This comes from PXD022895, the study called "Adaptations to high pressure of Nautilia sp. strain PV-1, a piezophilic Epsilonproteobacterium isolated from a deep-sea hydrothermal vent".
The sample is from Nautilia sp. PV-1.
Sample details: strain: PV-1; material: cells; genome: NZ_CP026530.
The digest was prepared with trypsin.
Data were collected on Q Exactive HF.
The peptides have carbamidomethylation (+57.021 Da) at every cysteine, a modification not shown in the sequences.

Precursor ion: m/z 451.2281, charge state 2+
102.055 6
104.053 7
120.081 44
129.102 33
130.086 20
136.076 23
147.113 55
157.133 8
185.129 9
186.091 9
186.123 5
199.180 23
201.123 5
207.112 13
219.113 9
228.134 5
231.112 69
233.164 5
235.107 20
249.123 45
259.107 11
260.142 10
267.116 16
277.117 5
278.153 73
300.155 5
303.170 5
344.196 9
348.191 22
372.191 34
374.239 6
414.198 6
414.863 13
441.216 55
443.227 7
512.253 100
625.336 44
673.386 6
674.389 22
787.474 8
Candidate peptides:
- EFLAYMK (0.99)
PTMs: none; Formula: C43H64N8O11S; Theoretical neutral mass: 900.4415 Da; Precursor mass error: +0.1 ppm; Matched intensity: 74%; Bonds covered: 5 of 6; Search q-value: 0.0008; Protein: ATP-citrate synthase (ATP-citrate (Pro-S-)-lyase) (NAMH_0714, B9L917); Protein positions: 473-479
Ion assignments:
102.055 6 a_1
104.053 7 M immonium
120.081 44 F immonium
129.102 33 y_1-H2O
130.086 20 y_1-NH3
136.076 23 Y immonium
147.113 55 y_1
157.133 8 int(LA-CO)
185.129 9 int(LA)
186.091 9 n/a
186.123 5 n/a
199.180 23 n/a
201.123 5 n/a
207.112 13 int(AY-CO)
219.113 9 n/a
228.134 5 n/a
231.112 69 n/a
233.164 5 n/a
235.107 20 int(AY)
249.123 45 a_2
259.107 11 b_2-H2O
260.142 10 y_2-H2O
267.116 16 n/a
277.117 5 b_2
278.153 73 y_2
300.155 5 n/a
303.170 5 n/a
344.196 9 n/a
348.191 22 int(LAY)
372.191 34 b_3-H2O
374.239 6 n/a
414.198 6 n/a
414.863 13 n/a
441.216 55 y_3
443.227 7 b_4-H2O
512.253 100 y_4
625.336 44 y_5
673.386 6 n/a
674.389 22 n/a
787.474 8 n/a